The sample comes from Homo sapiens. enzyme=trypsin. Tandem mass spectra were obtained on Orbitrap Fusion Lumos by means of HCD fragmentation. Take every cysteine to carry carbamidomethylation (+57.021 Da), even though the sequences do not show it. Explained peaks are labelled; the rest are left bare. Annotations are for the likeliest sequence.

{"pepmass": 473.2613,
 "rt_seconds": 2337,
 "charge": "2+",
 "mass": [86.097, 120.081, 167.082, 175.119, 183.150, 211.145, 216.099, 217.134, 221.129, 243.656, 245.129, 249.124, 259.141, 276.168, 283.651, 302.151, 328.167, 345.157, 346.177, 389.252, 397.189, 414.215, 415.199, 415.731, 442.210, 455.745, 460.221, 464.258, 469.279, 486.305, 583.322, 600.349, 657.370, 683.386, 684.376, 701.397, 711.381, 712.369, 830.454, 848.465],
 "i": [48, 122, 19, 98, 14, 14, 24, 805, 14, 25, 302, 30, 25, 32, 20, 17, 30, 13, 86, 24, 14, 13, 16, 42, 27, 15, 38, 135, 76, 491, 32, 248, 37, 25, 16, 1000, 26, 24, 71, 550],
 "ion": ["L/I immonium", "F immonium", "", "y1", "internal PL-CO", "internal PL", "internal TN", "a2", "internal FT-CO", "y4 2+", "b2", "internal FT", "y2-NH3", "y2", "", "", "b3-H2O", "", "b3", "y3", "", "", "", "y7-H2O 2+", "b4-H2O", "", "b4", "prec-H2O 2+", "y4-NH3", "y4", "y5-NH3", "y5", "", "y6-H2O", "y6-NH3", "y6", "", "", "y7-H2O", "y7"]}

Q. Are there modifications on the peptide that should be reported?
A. No reportable modification.

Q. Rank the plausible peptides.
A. PFTNPLTR
How sure: 0.99
Competing matches: -

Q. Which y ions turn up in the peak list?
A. y1, y2, y3, y4, y5, y6 and y7.

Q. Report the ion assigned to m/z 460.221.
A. m/z 460.221 represents b4, namely the first 4 residues (PFTN), charge 1+.

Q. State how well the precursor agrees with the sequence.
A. Error +0.1 ppm vs. calculated m/z 473.2613.